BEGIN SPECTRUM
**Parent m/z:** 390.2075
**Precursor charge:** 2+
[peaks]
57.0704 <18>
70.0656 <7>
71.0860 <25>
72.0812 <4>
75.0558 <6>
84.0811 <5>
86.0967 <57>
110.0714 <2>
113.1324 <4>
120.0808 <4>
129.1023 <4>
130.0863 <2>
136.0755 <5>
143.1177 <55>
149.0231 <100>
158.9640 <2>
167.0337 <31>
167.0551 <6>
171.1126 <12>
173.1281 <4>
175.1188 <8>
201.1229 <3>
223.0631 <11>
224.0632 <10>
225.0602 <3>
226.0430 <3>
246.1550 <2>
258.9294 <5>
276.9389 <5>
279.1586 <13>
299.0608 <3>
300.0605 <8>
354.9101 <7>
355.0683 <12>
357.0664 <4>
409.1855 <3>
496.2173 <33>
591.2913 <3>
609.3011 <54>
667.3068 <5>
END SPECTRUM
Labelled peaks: 175.1188: y(1)+ | 246.1550: y(2)+ | 409.1855: y(3)+ | 496.2173: y(4)+ | 609.3011: y(5)+ | 171.1126: b(2)+ | 591.2913: y(5)-H2O+ | 143.1177: a(2)+ | 173.1281: internal LS-CO | 201.1229: internal LS | 86.0967: imm. L/I
Possible sequences:
* GILSM(diox)AR	fairly confident, 90%
Modified residues: dioxidation on M5; Molecular formula: C31H58N10O11S; Calculated mass: 778.4007 Da; Matched intensity: 42%; Bond coverage: 5 of 6; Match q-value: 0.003; Source protein: dolichyl-phosphooligosaccharide-protein glycotransferase (NVIE_025270, A0A060HUN4); Position in protein: 837-843; Protein's organism: Nitrososphaera viennensis; Precursor neutral mass: 778.400 Da; Order not fixed by the main ion series: G1-I2

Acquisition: The sample was sourced from Nitrososphaera viennensis EN76. Sample details: strain: EN76; material: membrane fraction; medium: freshwater medium with ammonium chloride and pyruvate; setting: continuous bioreactor culture; extract: n-dodecyl-beta-D-maltoside solubilised membrane proteins, gel bands. enzyme=trypsin. Note that the instrument was Q Exactive HF. The software merged each recognised isotope cluster into one peak at charge 1.